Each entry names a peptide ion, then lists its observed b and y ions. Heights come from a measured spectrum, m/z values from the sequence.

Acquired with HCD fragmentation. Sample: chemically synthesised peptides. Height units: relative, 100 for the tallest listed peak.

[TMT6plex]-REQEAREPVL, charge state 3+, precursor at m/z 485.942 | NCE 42
386.711 100 (b4^2);
422.230 89 (b5^2);
132.102 83 (y1);
193.639 50 (b1^2);
515.314 50 (b2);
684.404 39 (y6);
258.161 33 (b2^2);
500.280 33 (b6^2);
322.190 28 (b3^2);
328.223 22 (y3);
231.170 17 (y2);
535.777 17 (y9^2);
564.802 17 (b7^2);
613.328 17 (b8^2);
813.446 17 (y7);
843.452 17 (b5);
386.271 11 (b1);
772.415 11 (b4);
941.505 11 (y8);
1070.548 11 (y9);
643.372 6 (b3)

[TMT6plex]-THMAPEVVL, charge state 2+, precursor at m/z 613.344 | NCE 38
670.354 100 (b4);
448.729 78 (b6^2);
335.681 54 (b4^2);
599.317 43 (b3);
468.277 35 (b2);
896.450 24 (b6);
231.170 11 (y2);
384.207 9 (b5^2);
498.263 8 (b7^2);
995.518 7 (b7);
331.218 6 (b1);
132.102 3 (y1);
556.334 1 (y5)

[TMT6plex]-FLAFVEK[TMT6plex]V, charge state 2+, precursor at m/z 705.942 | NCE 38
377.239 100 (b1);
490.323 71 (b2);
561.360 71 (b3);
708.428 62 (b4);
475.344 49 (y2);
604.387 48 (y3);
921.561 46 (y6);
703.455 40 (y4);
850.524 40 (y5);
1034.645 37 (y7);
807.497 35 (b5);
936.539 29 (b6);
647.402 27 (b7^2)